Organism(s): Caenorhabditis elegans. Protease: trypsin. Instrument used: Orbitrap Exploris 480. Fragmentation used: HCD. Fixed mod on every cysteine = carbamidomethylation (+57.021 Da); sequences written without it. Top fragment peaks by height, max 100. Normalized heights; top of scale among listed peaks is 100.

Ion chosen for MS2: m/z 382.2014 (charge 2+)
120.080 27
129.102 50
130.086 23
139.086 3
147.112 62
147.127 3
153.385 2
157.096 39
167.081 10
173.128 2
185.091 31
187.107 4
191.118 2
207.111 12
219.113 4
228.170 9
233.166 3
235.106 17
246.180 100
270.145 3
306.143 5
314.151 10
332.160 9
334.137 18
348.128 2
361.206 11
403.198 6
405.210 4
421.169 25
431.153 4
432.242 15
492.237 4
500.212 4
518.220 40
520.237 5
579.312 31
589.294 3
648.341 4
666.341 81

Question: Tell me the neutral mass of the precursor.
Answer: M = (m/z − 1.00728) × 2 = 762.388 Da.

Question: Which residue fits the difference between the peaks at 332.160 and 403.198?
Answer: gap=71.038; residue=alanine (A); residue mass=71.037

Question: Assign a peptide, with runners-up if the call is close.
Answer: PSFADVK
P(correct): 0.99

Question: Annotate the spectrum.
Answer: 246.180 y2, 666.341 y6, 147.112 y1, 129.102 y1-H2O, 518.220 b5, 157.096 a2, 185.091 b2, 579.312 y5, 120.080 Imm-F, 421.169 internal SFAD, 130.086 y1-NH3, 334.137 internal FAD, 235.106 internal SF, 432.242 y4, 207.111 internal SF-CO, 361.206 y3, 167.081 b2-H2O, 314.151 b3-H2O, 228.170 y2-H2O, 332.160 b3, 403.198 b4, 306.143 internal SFA, 219.113 internal FA, 500.212 b5-H2O, 191.118 internal FA-CO

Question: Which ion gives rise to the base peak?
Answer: The signal at m/z 246.180 is annotated y2: the last 2 residues (VK), charge 1+.